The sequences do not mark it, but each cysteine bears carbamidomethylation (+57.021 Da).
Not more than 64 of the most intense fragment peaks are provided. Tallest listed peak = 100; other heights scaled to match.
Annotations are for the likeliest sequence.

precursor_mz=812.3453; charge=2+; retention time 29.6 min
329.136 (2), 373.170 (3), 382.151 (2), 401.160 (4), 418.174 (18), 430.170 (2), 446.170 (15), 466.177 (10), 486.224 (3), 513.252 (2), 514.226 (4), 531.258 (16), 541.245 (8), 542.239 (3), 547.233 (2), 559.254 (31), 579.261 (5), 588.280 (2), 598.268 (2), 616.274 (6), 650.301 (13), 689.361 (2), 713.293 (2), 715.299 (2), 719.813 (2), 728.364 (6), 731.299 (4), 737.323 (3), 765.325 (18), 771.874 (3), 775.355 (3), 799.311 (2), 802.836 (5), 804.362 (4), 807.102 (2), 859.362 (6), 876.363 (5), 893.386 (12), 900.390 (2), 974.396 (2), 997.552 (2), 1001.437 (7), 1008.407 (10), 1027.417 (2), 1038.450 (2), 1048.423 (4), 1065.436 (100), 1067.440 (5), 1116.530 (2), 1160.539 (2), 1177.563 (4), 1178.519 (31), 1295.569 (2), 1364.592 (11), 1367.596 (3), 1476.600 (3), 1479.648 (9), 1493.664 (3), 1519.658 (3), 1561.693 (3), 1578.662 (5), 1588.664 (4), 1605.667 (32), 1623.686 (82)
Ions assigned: a4 at 418.174 | b4 at 446.170 | y3 at 466.177 | a5 at 531.258 | b5-H2O at 541.245 | b5 at 559.254 | y4 at 579.261 | a6 at 588.280 | b6-H2O at 598.268 | b6 at 616.274 | y5 at 650.301 | b7-H2O at 713.293 | b7 at 731.299 | y6 at 765.325 | b8 at 859.362 | y7-NH3 at 876.363 | y7 at 893.386 | b9 at 974.396 | y9-CH4SO at 1001.437 | y8 at 1008.407 | b10-H2O at 1027.417 | y9 at 1065.436 | y10 at 1178.519 | b12 at 1295.569 | y11 at 1364.592 | precursor at 1623.686
Peptide call: GSDWLGDQDAIHYM[Oxidation] - very high
Molecular formula: C70H98N18O25S
Intensity explained: 74%
Measured neutral mass: 1622.676 Da

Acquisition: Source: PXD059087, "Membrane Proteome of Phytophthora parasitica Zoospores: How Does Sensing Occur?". The biological source of the sample is Phytophthora nicotianae. Conditions of this sample: material: zoospore flagella membrane fraction; time: zoospore stage; medium: V8 liquid medium, then 2% water agar for 7 days, zoospores released in water; extract: membrane-enriched (Mem-PER), SDS-PAGE gel band in-gel tryptic digest. Peptides were generated by digestion with trypsin. Acquisition was done on timsTOF Pro.